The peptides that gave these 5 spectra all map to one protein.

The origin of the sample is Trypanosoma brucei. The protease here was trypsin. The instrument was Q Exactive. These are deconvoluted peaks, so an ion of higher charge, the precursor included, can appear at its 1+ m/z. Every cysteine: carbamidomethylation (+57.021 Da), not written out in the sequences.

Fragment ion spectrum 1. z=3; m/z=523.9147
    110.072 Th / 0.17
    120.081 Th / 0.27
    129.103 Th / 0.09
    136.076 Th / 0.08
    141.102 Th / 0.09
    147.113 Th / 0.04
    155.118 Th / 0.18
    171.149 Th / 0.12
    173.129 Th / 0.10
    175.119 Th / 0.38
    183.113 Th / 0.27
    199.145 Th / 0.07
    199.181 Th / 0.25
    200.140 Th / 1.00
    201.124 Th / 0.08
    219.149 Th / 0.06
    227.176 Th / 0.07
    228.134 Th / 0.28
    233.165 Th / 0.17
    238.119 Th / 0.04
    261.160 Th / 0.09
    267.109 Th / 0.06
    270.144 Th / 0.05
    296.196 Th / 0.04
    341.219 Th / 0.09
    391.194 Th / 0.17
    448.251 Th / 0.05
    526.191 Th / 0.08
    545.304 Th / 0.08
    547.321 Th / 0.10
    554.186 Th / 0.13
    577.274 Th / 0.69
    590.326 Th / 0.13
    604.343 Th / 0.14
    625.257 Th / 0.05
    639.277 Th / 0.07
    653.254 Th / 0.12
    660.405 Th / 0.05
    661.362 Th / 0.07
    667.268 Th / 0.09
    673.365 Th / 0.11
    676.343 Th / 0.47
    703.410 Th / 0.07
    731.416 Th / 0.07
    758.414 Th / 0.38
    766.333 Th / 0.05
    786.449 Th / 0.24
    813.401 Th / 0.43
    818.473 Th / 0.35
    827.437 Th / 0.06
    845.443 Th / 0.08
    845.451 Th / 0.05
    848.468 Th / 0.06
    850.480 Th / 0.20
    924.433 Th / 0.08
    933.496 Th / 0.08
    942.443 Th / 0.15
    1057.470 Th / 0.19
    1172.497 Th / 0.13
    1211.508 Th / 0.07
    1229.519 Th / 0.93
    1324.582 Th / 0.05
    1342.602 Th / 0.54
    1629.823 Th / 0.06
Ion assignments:
110.072	Imm-H
175.119	y1
199.181	int(LI-CO)
200.140	a2
227.176	int(LI)
228.134	b2
267.109	int(EH)
341.219	b3
391.194	y3
577.274	y4
676.343	y5
813.401	y6
924.433	y7-H2O
942.443	y7
1057.470	y8
1172.497	y9
1211.508	y10-H2O
1229.519	y10
1324.582	y11-H2O
1342.602	y11
ID: NLIGDDEHVWTDR (0.99)

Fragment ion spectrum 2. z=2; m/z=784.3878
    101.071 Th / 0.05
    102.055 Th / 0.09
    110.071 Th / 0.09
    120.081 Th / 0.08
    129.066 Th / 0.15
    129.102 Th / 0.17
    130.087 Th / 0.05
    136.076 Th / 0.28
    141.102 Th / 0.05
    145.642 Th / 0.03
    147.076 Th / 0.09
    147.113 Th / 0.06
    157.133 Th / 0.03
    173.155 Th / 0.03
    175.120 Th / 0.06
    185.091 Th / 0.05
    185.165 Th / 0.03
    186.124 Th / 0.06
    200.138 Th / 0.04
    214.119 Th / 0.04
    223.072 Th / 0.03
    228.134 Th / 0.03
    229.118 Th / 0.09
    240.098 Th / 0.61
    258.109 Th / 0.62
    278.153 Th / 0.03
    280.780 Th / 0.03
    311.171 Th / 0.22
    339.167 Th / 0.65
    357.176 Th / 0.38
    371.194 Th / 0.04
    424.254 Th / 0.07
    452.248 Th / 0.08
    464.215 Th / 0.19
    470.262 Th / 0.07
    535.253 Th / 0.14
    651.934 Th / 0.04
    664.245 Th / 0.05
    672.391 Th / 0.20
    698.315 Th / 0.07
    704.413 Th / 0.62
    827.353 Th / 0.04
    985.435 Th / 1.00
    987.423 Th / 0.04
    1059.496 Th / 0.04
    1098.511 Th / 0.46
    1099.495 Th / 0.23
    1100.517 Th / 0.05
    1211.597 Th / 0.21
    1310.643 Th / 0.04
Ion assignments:
101.071	Imm-Q
102.055	a1
129.066	int(AG)
129.102	y1-H2O
130.087	y1-NH3
136.076	Imm-Y
147.113	y1
200.138	int(QV-CO)
228.134	int(QV)
240.098	b2-H2O
258.109	b2
278.153	y2
339.167	b3-H2O
357.176	b3
452.248	b4-H2O
464.215	y4
470.262	b4
535.253	y5
698.315	y6
827.353	y7
985.435	y9
1098.511	y10
1211.597	y11
1310.643	y12
ID: EQVILGTEYAGEMK (0.99)

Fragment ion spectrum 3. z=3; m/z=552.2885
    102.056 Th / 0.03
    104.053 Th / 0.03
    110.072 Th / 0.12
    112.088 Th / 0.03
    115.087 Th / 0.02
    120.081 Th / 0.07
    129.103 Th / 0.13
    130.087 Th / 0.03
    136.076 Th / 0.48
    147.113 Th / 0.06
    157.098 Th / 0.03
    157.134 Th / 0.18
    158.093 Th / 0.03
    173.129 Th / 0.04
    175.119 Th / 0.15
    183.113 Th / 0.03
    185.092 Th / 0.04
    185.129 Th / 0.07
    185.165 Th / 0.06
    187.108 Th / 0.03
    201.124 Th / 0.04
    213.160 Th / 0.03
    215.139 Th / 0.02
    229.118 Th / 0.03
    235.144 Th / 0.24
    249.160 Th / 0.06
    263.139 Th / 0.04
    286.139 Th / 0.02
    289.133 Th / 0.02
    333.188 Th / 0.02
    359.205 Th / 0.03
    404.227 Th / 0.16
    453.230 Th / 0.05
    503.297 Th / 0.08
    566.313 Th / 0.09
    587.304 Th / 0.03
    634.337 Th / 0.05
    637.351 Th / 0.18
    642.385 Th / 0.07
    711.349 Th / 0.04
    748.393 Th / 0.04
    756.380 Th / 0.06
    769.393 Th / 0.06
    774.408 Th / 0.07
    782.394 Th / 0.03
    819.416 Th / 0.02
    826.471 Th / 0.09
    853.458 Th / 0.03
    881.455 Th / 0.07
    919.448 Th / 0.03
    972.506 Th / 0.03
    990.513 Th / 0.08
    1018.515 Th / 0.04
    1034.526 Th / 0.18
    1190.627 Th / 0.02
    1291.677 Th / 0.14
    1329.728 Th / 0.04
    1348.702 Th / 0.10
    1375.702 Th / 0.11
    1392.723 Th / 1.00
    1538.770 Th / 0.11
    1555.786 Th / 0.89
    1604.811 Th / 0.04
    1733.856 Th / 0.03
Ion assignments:
104.053	Imm-M
110.072	Imm-H
112.088	Imm-R-NH3
120.081	Imm-F
136.076	Imm-Y
157.134	int(AL-CO)
158.093	y1-NH3
175.119	y1
185.129	int(AL)
235.144	a2
263.139	b2
289.133	y2-NH3
359.205	int(TTR)
453.230	y3
566.313	y4
587.304	y9-NH3 2+
637.351	y5
769.393	y12-H2O 2+
774.408	y6
853.458	a7
881.455	b7
990.513	a8
1018.515	b8
1034.526	y8
1190.627	y9
1291.677	y10
1375.702	y11-NH3
1392.723	y11
1538.770	y12-NH3
1555.786	y12
ID: VYTTRPYHALFMR (0.99)

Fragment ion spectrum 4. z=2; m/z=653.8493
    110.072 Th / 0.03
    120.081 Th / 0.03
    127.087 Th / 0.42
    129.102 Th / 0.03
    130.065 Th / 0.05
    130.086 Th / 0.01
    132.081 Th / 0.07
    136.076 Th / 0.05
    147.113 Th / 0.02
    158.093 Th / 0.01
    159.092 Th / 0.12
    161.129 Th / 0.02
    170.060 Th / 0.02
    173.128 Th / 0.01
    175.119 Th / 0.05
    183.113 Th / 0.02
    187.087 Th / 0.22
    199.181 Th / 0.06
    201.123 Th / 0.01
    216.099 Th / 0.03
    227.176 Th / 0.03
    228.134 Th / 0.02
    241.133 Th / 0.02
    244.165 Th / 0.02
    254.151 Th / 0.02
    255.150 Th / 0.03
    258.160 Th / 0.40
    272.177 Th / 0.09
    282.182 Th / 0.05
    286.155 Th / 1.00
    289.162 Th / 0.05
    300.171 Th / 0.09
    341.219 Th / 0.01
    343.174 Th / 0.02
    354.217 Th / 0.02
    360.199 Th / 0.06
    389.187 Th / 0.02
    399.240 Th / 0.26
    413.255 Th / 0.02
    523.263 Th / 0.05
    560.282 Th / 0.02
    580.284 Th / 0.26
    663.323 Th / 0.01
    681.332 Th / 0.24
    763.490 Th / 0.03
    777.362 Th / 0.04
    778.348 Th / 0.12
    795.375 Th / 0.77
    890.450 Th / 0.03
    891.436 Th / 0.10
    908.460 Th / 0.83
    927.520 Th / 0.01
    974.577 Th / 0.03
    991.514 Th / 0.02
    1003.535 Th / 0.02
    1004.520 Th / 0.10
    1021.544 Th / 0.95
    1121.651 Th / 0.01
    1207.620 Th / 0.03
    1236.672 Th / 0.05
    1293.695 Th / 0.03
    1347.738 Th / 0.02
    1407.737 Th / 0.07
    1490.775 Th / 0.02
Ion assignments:
136.076	Imm-Y
158.093	y1-NH3
159.092	Imm-W
175.119	y1
199.181	int(LL-CO)
216.099	int(NT)
227.176	int(LL)
228.134	int(LN)
258.160	a2
272.177	int(WL-CO)
286.155	b2
289.162	y3
300.171	int(WL)
341.219	int(LLN)
343.174	y4-NH3
360.199	y4
389.187	y8-H2O 2+
399.240	b3
413.255	int(WLL)
523.263	y5
580.284	y6
663.323	y7-H2O
681.332	y7
777.362	y8-H2O
778.348	y8-NH3
795.375	y8
890.450	y9-H2O
891.436	y9-NH3
908.460	y9
1003.535	y10-H2O
1004.520	y10-NH3
1021.544	y10
1207.620	y11
ID: VWLLNTGYAGGR (0.99)

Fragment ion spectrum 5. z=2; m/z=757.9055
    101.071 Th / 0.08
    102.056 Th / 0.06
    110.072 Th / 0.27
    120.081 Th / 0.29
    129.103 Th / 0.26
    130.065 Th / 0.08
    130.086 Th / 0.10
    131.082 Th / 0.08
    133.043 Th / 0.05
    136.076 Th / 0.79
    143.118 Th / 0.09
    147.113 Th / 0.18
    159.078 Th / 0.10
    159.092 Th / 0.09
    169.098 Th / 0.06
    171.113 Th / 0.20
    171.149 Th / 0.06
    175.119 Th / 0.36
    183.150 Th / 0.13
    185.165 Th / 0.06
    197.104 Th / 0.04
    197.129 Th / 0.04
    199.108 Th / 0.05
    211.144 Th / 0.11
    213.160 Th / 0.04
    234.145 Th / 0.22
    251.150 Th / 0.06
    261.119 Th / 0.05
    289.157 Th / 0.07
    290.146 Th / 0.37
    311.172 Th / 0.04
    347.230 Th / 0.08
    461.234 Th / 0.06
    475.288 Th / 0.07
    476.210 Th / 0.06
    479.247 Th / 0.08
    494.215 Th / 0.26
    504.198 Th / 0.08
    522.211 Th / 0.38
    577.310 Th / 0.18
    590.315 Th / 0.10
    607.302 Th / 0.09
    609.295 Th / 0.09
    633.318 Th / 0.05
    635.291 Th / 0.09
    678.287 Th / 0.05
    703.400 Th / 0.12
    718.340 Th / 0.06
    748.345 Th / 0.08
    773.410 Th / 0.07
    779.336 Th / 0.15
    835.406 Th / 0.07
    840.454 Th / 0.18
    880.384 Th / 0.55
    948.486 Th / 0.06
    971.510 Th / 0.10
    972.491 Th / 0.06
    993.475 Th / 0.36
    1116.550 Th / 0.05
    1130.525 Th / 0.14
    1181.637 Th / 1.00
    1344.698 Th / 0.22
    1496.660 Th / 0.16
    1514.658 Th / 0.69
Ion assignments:
110.072	Imm-H
129.103	y1-H2O
130.086	y1-NH3
136.076	Imm-Y
143.118	a2
147.113	y1
171.113	b2
234.145	y2
347.230	y3
475.288	y5
479.247	int(PLMH)
590.315	y6
703.400	y7
840.454	y8
1181.637	y11
1344.698	y12
ID: VAYPLMHIDGALSK (0.99)

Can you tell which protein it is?
Phosphoenolpyruvate carboxykinase (ATP), glycosomal (P13735).

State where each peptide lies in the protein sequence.
VYTTRPYHALFMR (110-122), EQVILGTEYAGEMK (172-185), NLIGDDEHVWTDR (237-249), VAYPLMHIDGALSK (308-321), VWLLNTGYAGGR (410-421).

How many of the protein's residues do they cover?
Coverage: 66 of 472 residues, 14%.